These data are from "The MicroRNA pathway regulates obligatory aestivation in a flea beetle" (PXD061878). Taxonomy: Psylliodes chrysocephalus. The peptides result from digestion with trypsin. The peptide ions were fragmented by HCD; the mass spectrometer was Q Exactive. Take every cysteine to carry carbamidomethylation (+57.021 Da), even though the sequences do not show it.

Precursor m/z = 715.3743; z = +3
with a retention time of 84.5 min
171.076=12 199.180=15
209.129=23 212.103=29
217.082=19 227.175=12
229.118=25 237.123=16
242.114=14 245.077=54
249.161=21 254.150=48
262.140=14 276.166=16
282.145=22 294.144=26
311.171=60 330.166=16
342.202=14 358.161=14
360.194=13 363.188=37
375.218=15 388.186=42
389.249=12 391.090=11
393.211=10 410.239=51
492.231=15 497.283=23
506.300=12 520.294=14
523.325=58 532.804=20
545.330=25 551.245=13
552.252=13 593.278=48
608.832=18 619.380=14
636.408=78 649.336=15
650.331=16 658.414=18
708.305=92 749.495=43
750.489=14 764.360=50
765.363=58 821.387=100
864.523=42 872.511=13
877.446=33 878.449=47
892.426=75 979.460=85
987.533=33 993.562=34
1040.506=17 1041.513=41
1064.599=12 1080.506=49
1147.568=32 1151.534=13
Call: NPVVLLLDEATSALDTESEK
Reliability: firm
PTMs: none
Calculated mass: 2143.0896 Da
Precursor error: +5.3 ppm
Bond coverage: 16 of 19
From protein: Mitochondrial potassium channel ATP-binding subunit (PSYICH_LOCUS4098, A0A9P0GAV1)
Residues the ladder does not order: N1-P2, S18-K20
Peaks accounted for: {"363.19": "y3", "492.23": "y4", "593.28": "y5", "708.31": "y6", "821.39": "y7", "892.43": "y8", "979.46": "y9", "1080.51": "y10", "1151.53": "y11", "212.10": "b2", "311.17": "b3", "410.24": "b4", "523.33": "b5", "636.41": "b6", "749.50": "b7", "864.52": "b8", "993.56": "b9", "1064.60": "b10", "294.14": "b3-NH3", "393.21": "b4-NH3", "506.30": "b5-NH3", "619.38": "b6-NH3", "199.18": "LL-CO internal", "217.08": "DT internal", "227.18": "LL internal", "229.12": "LD internal", "245.08": "DE internal", "330.17": "LDT internal", "342.20": "LLD internal", "358.16": "LDE internal"}